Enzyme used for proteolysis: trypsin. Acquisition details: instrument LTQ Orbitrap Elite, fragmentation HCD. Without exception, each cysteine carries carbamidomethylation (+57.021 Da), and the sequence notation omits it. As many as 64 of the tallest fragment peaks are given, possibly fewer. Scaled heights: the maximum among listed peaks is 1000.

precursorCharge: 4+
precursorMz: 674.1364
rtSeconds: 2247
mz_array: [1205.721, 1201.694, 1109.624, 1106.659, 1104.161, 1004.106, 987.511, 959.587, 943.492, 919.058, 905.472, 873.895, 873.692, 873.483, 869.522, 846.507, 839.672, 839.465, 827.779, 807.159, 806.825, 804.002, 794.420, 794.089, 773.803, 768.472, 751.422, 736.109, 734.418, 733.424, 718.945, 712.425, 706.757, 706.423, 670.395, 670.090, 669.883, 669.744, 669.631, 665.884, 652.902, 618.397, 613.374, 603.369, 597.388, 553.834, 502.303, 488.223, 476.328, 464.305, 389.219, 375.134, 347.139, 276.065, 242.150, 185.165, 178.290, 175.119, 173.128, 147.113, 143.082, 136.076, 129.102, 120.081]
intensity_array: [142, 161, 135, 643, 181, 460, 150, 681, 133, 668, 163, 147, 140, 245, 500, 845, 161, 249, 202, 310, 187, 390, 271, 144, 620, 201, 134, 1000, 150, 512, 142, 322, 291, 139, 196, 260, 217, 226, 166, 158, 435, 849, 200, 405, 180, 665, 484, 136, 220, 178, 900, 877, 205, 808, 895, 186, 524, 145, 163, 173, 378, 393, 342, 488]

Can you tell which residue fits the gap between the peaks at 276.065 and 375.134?
The gap amounts to 99.069; the matching residue is valine (V) at residue mass 99.068.

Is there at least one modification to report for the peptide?
No modifications to list.

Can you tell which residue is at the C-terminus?
Arginine [R].

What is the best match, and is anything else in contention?
* CDVIAQGIVMAVKDLEIRIPVVVR - 0.99

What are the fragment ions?
- y1, 175.12
- y8^2, 476.33
- y10^2, 597.39
- y12^2, 718.95
- y14^2, 804.00
- y15^2, 869.52
- y16^2, 919.06
- y18^2, 1004.11
- y18^3, 669.74
- y19^3, 712.43
- y20^3, 736.11
- y21^3, 773.80
- y22^3, 806.83
- b2, 276.07
- b3, 375.13
- b4, 488.22
- a3, 347.14
- parent-H2O^4, 669.63
- parent-NH3^4, 669.88
- y22^3 iso1, 807.16

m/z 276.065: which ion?
The signal at m/z 276.065 corresponds to b2, namely the first 2 residues (CD), charge 1+.

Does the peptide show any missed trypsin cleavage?
Missed sites: 2, after K13 and R18.

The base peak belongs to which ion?
Peak at m/z 736.109, assigned y20^3: the last 20 residues (AQGIVMAVKDLEIRIPVVVR), charge 3+.

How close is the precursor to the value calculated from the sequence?
m/z calculated: 674.1356. Resulting error: +1.2 ppm.